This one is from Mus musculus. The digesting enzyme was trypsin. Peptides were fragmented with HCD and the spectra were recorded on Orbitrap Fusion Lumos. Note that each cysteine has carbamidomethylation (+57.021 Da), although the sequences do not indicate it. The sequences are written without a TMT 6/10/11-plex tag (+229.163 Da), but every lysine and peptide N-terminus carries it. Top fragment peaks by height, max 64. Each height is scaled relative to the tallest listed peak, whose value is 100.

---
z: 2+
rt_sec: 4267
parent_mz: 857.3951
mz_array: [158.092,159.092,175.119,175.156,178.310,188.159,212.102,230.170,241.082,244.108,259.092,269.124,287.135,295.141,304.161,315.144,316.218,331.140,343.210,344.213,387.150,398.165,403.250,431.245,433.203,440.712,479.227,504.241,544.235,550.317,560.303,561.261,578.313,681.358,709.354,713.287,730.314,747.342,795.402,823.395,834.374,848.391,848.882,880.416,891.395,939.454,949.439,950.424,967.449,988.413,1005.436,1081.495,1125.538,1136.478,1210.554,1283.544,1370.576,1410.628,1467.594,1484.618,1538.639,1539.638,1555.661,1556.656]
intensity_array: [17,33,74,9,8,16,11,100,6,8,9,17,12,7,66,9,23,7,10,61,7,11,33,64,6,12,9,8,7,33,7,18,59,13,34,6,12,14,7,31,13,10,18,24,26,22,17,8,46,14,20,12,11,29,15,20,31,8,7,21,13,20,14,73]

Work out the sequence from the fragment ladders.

Precursor at m/z 857.3951 and 2+, hence neutral mass 1712.776 Da.

In the y series, reading runs from the C-terminus and begins at water plus a proton (19.018):
y1 175.119: +156.101 = R
y2 304.161: +129.042 = E
y3 433.203: +129.042 = E
y4 504.241: +71.038 = A
y5 561.261: +57.020 = G
y6 747.342: +186.081 = W
y7 834.374: +87.032 = S
y8 891.395: +57.021 = G
y9 1005.436: +114.041 = N
y10 1136.478: +131.042 = M
y11 1283.544: +147.066 = F
y12 1370.576: +87.032 = S
Delta (MH+ - last y): 343.21 = N with the terminal +229.16

Series: b; read from: N-terminus; start: a proton (1.007):
b1 344.213: +343.206 = N with the terminal +229.16
b2 431.245: +87.032 = S
b3 578.313: +147.068 = F
b4 709.354: +131.041 = M
b5 823.395: +114.041 = N
b6 880.416: +57.021 = G
b7 967.449: +87.033 = S
b9 1210.554: +243.105 = perhaps D + Q, or E + N, or G + W (order unknown)
b11 1410.628: +200.074 = perhaps A + E (order unknown)
Last b ion to MH+ minus water: 285.14 = perhaps E + R, or V + W (order unknown)

The peptide matched here is NSFMNGSWGAEER; its mass is calculated as 1712.778 Da.

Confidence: 0.99
Peak assignments: y1-17 158.092, immonium W 159.092, y1 175.119, intact tag 230.170, internal EE-18 241.082, internal WG 244.108, internal EE 259.092, y2-17 287.135, y2 304.161, internal WGA 315.144, a1 316.218, internal GSW 331.140, b1 344.213, internal GAEE 387.150, a2 403.250, b2 431.245, y3 433.203, y4 504.241, y5-17 544.235, a3 550.317, b3-18 560.303, y5 561.261, b3 578.313, a4 681.358, b4 709.354, y6-17 730.314, y6 747.342, a5 795.402, b5 823.395, y7 834.374, parent-18(2+) 848.391, parent-17(2+) 848.882, b6 880.416, y8 891.395, a7 939.454, b7-18 949.439, b7-17 950.424, b7 967.449, y9-17 988.413, y9 1005.436, y10 1136.478, b9 1210.554, y11 1283.544, y12 1370.576, b11 1410.628